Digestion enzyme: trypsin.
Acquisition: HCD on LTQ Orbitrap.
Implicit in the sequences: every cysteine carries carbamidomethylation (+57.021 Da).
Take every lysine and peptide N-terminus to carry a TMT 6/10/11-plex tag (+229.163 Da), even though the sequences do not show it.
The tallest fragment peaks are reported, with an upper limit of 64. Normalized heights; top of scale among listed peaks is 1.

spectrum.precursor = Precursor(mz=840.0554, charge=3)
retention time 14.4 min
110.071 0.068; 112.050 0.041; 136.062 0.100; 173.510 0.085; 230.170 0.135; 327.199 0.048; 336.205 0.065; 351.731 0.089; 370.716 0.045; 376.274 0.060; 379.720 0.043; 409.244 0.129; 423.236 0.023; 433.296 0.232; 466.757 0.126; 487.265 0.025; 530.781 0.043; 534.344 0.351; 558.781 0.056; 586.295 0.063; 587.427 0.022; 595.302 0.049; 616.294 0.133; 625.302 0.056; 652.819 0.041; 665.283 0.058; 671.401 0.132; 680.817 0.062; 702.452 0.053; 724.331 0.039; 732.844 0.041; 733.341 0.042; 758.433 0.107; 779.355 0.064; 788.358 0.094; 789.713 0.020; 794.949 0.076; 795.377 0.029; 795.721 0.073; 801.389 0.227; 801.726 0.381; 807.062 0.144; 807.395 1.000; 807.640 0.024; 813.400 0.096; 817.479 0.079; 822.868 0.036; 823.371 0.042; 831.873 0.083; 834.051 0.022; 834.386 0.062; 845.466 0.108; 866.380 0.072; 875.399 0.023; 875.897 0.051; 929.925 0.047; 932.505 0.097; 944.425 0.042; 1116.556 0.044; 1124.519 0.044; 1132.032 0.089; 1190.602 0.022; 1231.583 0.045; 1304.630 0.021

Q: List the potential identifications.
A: KDDDS(ph)DDESQSSHTGK
ID confidence: 99%
Alternatives: none found

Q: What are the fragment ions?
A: 376.274 [y1 +K] | 433.296 [y2 +G] | 534.344 [y3 +T] | 671.401 [y4 +H] | 336.205 [y4++] | 758.433 [y5 +S] | 379.720 [y5++] | 845.466 [y6 +S] | 423.236 [y6++] | 487.265 [y7++ +Q] | 530.781 [y8++ +S] | 595.302 [y9++ +E] | 1304.630 [y10 +D] | 652.819 [y10++] | 587.427 [b1 +K] | 702.452 [b2 +D] | 351.731 [b2++] | 817.479 [b3 +D] | 409.244 [b3++] | 932.505 [b4 +D] | 466.757 [b4++] | 665.283 [b7++ +S(ph)DD] | 327.199 [y4-H2O++] | 370.716 [y5-H2O++] | 586.295 [y9-H2O++] | 1116.556 [b6-H3PO4] | 558.781 [b6-H3PO4++] | 1231.583 [b7-H3PO4] | 616.294 [b7-H3PO4++] | 680.817 [b8-H3PO4++] | 724.331 [b9-H3PO4++] | 788.358 [b10-H3PO4++] | 831.873 [b11-H3PO4++] | 875.399 [b12-H3PO4++] | 807.395 [p-H3PO4+++] | 834.051 [p-H2O+++] | 834.386 [p-NH3+++] | 110.071 [imm(H)] | 230.170 [intact tag]

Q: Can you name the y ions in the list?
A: y1, y2, y3, y4, y5, y6, y7, y8, y9 and y10.

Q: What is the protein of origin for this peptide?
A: E3 UFM1-protein ligase 1 (UFL1, O94874), residues 454 to 469.

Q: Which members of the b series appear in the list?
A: b1, b2, b3, b4 and b7.